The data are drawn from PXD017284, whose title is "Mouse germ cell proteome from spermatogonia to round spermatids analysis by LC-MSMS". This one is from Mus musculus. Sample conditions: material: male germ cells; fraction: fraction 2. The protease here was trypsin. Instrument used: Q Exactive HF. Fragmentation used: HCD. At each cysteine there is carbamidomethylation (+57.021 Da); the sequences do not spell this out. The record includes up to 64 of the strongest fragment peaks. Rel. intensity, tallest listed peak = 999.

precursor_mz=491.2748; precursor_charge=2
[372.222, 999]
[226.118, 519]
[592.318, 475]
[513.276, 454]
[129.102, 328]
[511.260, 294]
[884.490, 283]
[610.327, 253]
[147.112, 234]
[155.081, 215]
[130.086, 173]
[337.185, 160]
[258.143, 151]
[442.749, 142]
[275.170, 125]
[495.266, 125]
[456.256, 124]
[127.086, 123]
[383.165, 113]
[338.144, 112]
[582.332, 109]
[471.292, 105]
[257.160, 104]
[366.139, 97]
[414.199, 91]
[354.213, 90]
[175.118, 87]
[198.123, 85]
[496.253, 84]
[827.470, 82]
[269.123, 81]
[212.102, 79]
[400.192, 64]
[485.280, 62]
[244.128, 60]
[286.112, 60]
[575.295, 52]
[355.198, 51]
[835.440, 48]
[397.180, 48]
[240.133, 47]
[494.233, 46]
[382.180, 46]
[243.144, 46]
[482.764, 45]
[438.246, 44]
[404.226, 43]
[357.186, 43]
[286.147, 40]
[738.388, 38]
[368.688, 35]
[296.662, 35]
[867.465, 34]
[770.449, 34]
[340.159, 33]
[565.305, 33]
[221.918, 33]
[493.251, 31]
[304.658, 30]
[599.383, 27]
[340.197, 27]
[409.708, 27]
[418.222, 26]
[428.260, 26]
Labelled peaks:
226.12 b2-H2O
129.10 y1-H2O
147.11 y1
130.09 y1-NH3
258.14 y3-NH3
275.17 y3
257.16 y3-H2O
244.13 b2
835.44 b8
482.76 precursor-NH3(2+)
409.71 b8-NH3(2+)
418.22 b8(2+)
Proposed sequence: KDHPKTGAK
Assignment confidence: possible
Neutral mass: 980.535 Da